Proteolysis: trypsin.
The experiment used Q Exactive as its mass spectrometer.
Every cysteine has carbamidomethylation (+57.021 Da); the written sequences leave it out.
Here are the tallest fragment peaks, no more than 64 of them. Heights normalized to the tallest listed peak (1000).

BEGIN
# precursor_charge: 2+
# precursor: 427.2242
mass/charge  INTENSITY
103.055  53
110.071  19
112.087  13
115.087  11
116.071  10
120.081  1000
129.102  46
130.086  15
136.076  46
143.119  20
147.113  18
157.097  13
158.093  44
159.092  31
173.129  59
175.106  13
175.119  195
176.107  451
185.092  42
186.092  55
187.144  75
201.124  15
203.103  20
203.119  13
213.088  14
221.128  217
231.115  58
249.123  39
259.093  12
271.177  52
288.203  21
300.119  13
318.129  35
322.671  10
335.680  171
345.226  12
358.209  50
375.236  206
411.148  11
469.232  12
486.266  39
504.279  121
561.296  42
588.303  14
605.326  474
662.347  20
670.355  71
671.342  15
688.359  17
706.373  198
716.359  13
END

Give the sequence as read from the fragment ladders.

The precursor sits at m/z 427.2242 with charge 2+, so the neutral mass is 852.434 Da.

In the y series, reading runs from the C-terminus and begins at water plus a proton (19.018):
y1 175.119: +156.101 = R
y2 288.203: +113.084 = L/I
y3 375.236: +87.033 = S
y4 504.279: +129.043 = E
y5 605.326: +101.047 = T
y6 706.373: +101.047 = T
Final y -> MH+: 147.07 = F

Spectrum assigned to FTTESLR (calc. 852.434 Da). Note that the steps do not separate L from I.

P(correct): 0.99
What each peak is:
112.087	immonium R-NH3
120.081	immonium F
158.093	y1-NH3
173.129	int SL-CO
175.106	int TT-CO
175.119	y1
185.092	int TT-H2O
201.124	int SL
203.103	int TT
221.128	a2
231.115	b2-H2O
249.123	b2
271.177	y2-NH3
288.203	y2
300.119	int TES-H2O
318.129	int TES
358.209	y3-NH3
375.236	y3
486.266	y4-H2O
504.279	y4
588.303	y5-NH3
605.326	y5
688.359	y6-H2O
706.373	y6